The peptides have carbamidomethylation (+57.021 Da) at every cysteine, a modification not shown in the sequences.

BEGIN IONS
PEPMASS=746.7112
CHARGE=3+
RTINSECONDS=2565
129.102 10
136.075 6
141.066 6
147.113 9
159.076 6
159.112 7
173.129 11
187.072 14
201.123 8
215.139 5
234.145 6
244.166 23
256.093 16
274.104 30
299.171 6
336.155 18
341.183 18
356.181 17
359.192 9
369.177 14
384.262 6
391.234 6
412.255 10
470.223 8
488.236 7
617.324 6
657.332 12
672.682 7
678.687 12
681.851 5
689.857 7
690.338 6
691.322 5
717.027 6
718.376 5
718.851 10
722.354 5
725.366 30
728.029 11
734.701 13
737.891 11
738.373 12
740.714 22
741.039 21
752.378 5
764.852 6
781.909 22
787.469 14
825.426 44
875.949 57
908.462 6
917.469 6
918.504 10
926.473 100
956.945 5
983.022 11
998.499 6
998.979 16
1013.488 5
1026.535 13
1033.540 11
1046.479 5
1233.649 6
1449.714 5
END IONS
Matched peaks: y1 +K = 147.113 | y2 +S = 234.145 | y7 = 787.469 | y8 +M = 918.504 | y9 +D = 1033.540 | y11 +SL = 1233.649 | y11(2+) = 617.324 | y12(2+) +E = 681.851 | y13 +S = 1449.714 | y13(2+) = 725.366 | y14(2+) +I = 781.909 | y15(2+) +S = 825.426 | y16(2+) +T = 875.949 | y17(2+) +T = 926.473 | y18(2+) +L = 983.022 | y19(2+) +S = 1026.535 | b2 +AD = 187.072 | b3 +S = 274.104 | b5 +LT = 488.236 | y1-H2O = 129.102 | y17-H2O(2+) = 917.469 | b3-H2O = 256.093 | b4-H2O = 369.177 | b5-H2O = 470.223 | a2 = 159.076 | p-H2O(3+) = 740.714 | p-NH3(3+) = 741.039 | int SL-CO = 173.129 | int SL = 201.123 | int LT = 215.139
Putative peptide: ADSLTTSISESLDMPKTNLSK (prob. 99%)
Theoretical neutral mass: 2237.1097 Da
Precursor error: +0.9 ppm
Backbone bonds with an ion: 14 of 20
Neutral mass: 2237.112 Da
Order not fixed by the main ion series: A1-D2, S11-L12, P15-L19

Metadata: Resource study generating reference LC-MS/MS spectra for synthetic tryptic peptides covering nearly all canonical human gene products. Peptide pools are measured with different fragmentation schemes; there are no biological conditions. Recorded for this sample: run type: standard. Fragmentation mode: HCD. Sample: chemically synthesised peptides.